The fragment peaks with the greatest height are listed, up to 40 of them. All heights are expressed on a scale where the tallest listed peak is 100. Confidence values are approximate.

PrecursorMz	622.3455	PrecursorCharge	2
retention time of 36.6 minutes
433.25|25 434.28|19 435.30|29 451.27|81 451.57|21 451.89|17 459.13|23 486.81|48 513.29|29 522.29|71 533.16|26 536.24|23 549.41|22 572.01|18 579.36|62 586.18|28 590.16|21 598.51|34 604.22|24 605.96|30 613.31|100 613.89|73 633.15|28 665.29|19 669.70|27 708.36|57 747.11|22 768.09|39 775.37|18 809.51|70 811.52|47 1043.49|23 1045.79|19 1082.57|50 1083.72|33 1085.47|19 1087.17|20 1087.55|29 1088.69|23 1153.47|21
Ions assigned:
613.31	prec-H2O^2
451.27	y1
522.29	y6^2
809.51	y4
579.36	y2
708.36	y3
486.81	y5^2
435.30	b4
433.25	y1-H2O
1043.49	y6
536.24	b5
665.29	b6
572.01	y7^2
775.37	b7-H2O
Possible sequences:
1. TVAYTEQK[+304.2071] (prob. 99%)
Elemental formula: C49[13C]7H91N11[15N]2O18; Mass error: -1.3 ppm; Intensity explained: 46%; Taxon: Homo sapiens

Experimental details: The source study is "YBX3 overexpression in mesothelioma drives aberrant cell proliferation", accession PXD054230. Origin (species): Homo sapiens. Experimental condition: material: cultured cells; mixed conditions: mesothelioma patient-derived cell lines 7T, 8T, 13T and healthy primary control cells. The digestion used trypsin. Fragmentation by CID; spectra measured on Orbitrap Fusion Lumos. Expect fragment mass errors of up to 0.5 m/z.